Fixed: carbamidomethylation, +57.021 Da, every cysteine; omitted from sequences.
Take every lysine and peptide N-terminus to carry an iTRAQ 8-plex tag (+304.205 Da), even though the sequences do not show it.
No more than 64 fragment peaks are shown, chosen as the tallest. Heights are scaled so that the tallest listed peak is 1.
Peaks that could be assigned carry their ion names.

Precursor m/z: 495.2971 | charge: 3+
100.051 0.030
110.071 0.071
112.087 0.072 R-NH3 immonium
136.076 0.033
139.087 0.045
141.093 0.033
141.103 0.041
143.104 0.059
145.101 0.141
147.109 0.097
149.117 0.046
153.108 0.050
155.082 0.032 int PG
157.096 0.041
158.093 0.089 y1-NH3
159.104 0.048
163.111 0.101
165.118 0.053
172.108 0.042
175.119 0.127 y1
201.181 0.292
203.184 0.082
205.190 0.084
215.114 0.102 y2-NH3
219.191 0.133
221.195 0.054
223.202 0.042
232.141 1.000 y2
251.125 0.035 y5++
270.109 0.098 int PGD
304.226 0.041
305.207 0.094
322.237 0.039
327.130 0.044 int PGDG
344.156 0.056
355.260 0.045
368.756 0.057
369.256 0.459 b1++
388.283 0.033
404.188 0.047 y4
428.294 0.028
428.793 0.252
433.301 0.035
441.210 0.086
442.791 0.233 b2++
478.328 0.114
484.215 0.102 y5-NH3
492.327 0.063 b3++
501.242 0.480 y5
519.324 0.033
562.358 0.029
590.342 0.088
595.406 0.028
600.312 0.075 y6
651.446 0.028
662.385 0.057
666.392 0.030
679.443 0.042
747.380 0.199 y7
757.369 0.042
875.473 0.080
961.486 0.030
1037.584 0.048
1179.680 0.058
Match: KFVPGDGR [firm]
PTMs: only the fixed ones | Chemical formula: C53[13C]14H110N18[15N]2O17 | Monoisotopic mass: 1482.8768 Da | Share of listed intensity explained: 51% | Neutral mass: 1482.869 Da | Order not shown by the fragments: G5-D6

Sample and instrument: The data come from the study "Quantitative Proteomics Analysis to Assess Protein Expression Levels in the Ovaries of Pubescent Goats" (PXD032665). Organism(s): Capra hircus. The study compares ovarian protein abundance between prepubertal and pubertal goats of an indigenous breed to find proteins linked to puberty onset. Left ovaries from three prepubertal and three pubertal goats were labelled with iTRAQ, pooled and analysed together by LC-MS/MS. Conditions of this sample: strain: Anhui white goat; material: ovary; itraq mix: prepubertal and pubertal ovaries. Protease: trypsin. Instrument for these spectra: Q Exactive HF.